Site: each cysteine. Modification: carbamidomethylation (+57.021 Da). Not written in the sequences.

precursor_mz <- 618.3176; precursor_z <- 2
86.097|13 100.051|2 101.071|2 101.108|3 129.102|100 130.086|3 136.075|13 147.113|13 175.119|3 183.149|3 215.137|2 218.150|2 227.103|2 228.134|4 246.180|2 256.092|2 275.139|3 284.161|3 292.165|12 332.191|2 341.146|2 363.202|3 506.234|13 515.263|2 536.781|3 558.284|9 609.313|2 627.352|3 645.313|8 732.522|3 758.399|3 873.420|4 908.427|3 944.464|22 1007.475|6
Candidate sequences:
1. YKADLSPENAK, almost certain
Modified residues: none
Calculated mass: 1234.6194 Da
Precursor error: +1.0 ppm
Explained intensity: 81%
Bonds covered: 9 of 10
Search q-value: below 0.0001
Protein match: E3 ubiquitin-protein ligase RNF213 (RNF213, Q63HN8)
Position in protein: 5105-5115
Protein's organism: Homo sapiens
Order not fixed by the main ion series: P7-E8
What each peak is:
86.097|13[Imm-L/I] 100.051|2[none] 101.071|2[none] 101.108|3[Imm-K] 129.102|100[y1-H2O] 130.086|3[y1-NH3] 136.075|13[Imm-Y] 147.113|13[y1] 175.119|3[none] 183.149|3[none] 215.137|2[none] 218.150|2[y2] 227.103|2[int PE] 228.134|4[none] 246.180|2[none] 256.092|2[none] 275.139|3[b2-NH3] 284.161|3[none] 292.165|12[b2] 332.191|2[y3] 341.146|2[int PEN] 363.202|3[b3] 506.234|13[none] 515.263|2[none] 536.781|3[y10 2+] 558.284|9[y5] 609.313|2[p-H2O 2+] 627.352|3[none] 645.313|8[y6] 732.522|3[none] 758.399|3[y7] 873.420|4[y8] 908.427|3[none] 944.464|22[y9] 1007.475|6[none]

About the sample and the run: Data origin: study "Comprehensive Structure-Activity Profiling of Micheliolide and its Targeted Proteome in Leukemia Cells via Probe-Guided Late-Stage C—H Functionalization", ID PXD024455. The sample material stems from Homo sapiens. Experimental condition: strain: M9-ENL1; material: cell lysate; extract: neutravidin pull-down with biotinylated micheliolide probe. The protease used was trypsin. Spectra were acquired by HCD fragmentation; the instrument was Q Exactive Plus.